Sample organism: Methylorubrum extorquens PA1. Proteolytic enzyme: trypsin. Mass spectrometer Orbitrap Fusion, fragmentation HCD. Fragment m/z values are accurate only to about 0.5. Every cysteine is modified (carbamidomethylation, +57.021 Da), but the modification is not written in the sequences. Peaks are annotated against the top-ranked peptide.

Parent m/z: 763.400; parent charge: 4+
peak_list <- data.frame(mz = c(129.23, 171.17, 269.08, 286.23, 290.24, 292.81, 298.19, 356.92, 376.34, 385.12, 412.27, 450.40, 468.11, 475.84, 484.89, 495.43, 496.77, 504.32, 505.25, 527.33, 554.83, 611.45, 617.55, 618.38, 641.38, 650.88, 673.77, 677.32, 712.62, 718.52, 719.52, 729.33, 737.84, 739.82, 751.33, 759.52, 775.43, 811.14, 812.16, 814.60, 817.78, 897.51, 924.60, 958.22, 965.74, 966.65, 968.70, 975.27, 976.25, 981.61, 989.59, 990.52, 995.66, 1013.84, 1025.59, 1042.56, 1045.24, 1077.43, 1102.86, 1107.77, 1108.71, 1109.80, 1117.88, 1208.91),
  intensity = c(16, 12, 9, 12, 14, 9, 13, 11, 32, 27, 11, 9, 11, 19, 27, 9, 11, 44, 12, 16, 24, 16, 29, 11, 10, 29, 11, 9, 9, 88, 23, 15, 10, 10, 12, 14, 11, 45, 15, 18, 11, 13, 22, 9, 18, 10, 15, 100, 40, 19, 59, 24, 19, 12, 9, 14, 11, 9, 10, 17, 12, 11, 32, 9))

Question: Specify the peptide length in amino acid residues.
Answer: The peptide is 29 residues long.

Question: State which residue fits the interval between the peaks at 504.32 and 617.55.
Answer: Here the gap is 113.23, a match for leucine or isoleucine (L/I) with its residue mass of 113.08.

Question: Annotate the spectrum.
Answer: y2 = 290.24, y4 = 504.32, y5 = 617.55, y6 = 718.52, y9 = 989.59, y9^2+ = 495.43, y19^2+ = 1013.84, b5 = 611.45, b6^2+ = 356.92, b8 = 897.51, b9 = 968.70, b9^2+ = 484.89, b10 = 1025.59, b15^2+ = 775.43, b16^2+ = 811.14, b19^2+ = 975.27, b22^2+ = 1117.88, b24-18^2+ = 1208.91, a1 = 129.23, y4 isotope = 505.25, y5 isotope = 618.38, y6 isotope = 719.52, y9 isotope = 990.52

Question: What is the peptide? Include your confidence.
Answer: RIDPETGQAGPADKLAVNDIGDVTLTLDR (confident, 99%)

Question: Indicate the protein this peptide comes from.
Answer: Sulfate adenylyltransferase subunit 1 (cysN, A9W4X1), residues 370 to 398.

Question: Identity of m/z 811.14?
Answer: Peak m/z 811.14 -> b16^2+: the first 16 residues (RIDPETGQAGPADKLA), charge 2+.

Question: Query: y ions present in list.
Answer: y2, y4, y5, y6, y9 and y19.